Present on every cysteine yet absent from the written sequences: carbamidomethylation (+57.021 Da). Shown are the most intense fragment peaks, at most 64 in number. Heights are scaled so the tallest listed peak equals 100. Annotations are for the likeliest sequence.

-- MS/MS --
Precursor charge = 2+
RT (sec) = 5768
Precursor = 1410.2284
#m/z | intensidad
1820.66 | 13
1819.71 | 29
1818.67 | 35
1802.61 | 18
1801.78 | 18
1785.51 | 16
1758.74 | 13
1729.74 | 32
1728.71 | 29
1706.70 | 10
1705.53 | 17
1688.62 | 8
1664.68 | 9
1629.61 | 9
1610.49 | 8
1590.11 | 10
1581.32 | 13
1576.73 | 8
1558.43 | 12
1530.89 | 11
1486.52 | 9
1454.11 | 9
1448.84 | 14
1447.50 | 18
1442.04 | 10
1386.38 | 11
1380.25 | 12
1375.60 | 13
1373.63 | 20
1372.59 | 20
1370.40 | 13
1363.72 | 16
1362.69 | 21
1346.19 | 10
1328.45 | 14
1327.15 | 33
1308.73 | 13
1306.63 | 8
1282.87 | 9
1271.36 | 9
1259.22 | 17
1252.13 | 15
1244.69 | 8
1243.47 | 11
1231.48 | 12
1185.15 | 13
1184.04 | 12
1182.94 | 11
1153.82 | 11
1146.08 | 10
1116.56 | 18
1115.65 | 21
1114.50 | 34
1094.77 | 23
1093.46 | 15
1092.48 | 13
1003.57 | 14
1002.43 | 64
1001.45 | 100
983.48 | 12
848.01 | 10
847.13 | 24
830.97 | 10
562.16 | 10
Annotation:
562.16  y(5)
1001.45  y(9)
1114.50  y(10) +L
1243.47  y(11) +E
1372.59  y(12) +E
1092.48  b(9)
1447.50  b(12) +NQI
1576.73  b(13) +E
1705.53  b(14) +E
1818.67  b(15) +L
983.48  y(9)-H2O
1688.62  b(14)-NH3
1801.78  b(15)-NH3
1306.63  a(11)
1002.43  y(9) iso1
1115.65  y(10) iso1
1373.63  y(12) iso1
1706.70  b(14) iso1
1802.61  b(15)-NH3 iso1
1819.71  b(15) iso1
Interpretation: NLEVLNFFN[Deamidated]NQIEELPTQISSLQK
How sure: very low, 20%
Other contenders: NLEVLNFFNN[Deamidated]QIEELPTQISSLQK [very low, 20%]; NLEVLN[Deamidated]FFNNQIEELPTQISSLQK [very low, 20%]; N[Deamidated]LEVLNFFNNQIEELPTQISSLQK [very low, 15%]; another sequence or form [very low, 25%]

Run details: The enzyme used for digestion was trypsin. Fragmentation type: CID. Fragment tolerance: 0.5 m/z.